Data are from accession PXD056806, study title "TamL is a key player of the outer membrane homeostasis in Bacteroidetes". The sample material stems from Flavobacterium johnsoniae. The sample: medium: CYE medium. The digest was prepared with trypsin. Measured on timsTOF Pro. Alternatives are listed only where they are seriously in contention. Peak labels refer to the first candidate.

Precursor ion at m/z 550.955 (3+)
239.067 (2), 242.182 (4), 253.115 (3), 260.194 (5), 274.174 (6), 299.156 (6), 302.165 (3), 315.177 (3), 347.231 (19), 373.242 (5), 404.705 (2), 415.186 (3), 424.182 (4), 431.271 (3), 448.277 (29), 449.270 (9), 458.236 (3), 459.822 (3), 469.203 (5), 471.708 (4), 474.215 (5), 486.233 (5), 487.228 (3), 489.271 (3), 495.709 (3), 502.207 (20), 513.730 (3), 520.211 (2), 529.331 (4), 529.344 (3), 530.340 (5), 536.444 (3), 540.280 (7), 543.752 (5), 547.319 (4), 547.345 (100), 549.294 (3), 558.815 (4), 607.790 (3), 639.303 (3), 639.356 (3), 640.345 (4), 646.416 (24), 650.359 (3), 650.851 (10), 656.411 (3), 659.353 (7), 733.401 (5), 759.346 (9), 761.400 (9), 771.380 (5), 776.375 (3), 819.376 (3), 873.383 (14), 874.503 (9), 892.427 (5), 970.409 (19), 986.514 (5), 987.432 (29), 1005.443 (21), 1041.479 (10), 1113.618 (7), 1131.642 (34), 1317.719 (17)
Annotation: y5 = 547.345, y10 = 1131.642, y4 = 448.277, b8-H2O = 987.432, y6 = 646.416, b8 = 1005.443, b4-H2O = 502.207, y3 = 347.231, y11 = 1317.719, b7-H2O = 873.383, y11-NH3++ = 650.851, y8 = 874.503, b6-H2O = 759.346, y13++ = 761.400, y11++ = 659.353, y10-H2O = 1113.618, y5++ = 274.174, y2 = 260.194, int. KENN = 486.233, y9-NH3 = 986.514, b9-H2O++ = 543.752, y5-H2O = 529.331, y11-H2O++ = 650.359, b4 = 520.211
Proposed peptides:
* EGFWKENNVVTSLK: very strong
Molecular formula: C75H115N19O23 | Theoretical neutral mass: 1649.8413 Da | Protein match: TonB-linked outer membrane protein, SusC/RagA family (SAMN05444388_101374, A0A1M5GE35) | Neutral mass: 1649.843 Da | Order taken from the database: G2-F3, K5-E6, L13-K14